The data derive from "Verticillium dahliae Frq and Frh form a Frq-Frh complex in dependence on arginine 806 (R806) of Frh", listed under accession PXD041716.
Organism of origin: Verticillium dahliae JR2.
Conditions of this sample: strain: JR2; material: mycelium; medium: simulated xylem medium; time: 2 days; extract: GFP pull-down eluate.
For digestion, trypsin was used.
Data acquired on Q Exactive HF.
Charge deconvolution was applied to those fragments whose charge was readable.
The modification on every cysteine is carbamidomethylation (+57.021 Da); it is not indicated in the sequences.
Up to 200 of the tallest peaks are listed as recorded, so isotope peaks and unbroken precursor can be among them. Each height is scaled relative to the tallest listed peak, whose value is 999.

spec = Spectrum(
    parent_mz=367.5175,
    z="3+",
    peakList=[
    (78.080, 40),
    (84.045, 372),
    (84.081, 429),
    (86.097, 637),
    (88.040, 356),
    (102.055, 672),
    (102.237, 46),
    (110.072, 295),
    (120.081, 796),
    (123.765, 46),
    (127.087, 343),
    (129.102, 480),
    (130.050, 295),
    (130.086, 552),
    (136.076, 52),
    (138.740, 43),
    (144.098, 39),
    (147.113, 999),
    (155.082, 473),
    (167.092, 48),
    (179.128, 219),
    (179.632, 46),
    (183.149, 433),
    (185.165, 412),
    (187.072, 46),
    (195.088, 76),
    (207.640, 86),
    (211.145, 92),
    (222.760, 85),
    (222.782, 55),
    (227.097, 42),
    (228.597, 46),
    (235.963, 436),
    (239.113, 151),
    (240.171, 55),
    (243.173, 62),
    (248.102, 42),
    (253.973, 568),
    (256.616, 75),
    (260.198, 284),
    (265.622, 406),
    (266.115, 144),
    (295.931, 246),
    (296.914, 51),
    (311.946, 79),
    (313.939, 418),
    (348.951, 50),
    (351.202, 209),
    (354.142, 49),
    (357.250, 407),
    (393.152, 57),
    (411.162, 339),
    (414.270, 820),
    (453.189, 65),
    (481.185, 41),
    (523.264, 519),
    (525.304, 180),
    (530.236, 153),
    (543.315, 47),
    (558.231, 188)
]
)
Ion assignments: 84.045 [imm. E-H2O], 84.081 [imm. K-NH3], 86.097 [imm. L/I], 88.040 [a1], 102.055 [imm. E], 110.072 [imm. H], 120.081 [imm. F], 127.087 [internal GP-CO], 129.102 [y1-H2O], 130.086 [y1-NH3], 147.113 [y1], 155.082 [internal GP], 167.092 [internal HG-CO], 179.128 [y3 2+], 179.632 [y3 2+ isotope], 183.149 [internal PI-CO], 187.072 [internal EG], 195.088 [internal HG], 207.640 [y4 2+], 211.145 [internal PI], 239.113 [internal TH], 243.173 [y2-NH3], 260.198 [y2], 354.142 [b3], 357.250 [y3], 393.152 [b4-H2O], 411.162 [b4], 414.270 [y4], 525.304 [y5-H2O], 530.236 [a5], 543.315 [y5], 558.231 [b5]
ID: DTHGFEGPIK [0.99]
PTMs: none; Precursor error: +0.8 ppm; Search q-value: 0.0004; Stretches of unproven order: D1-H3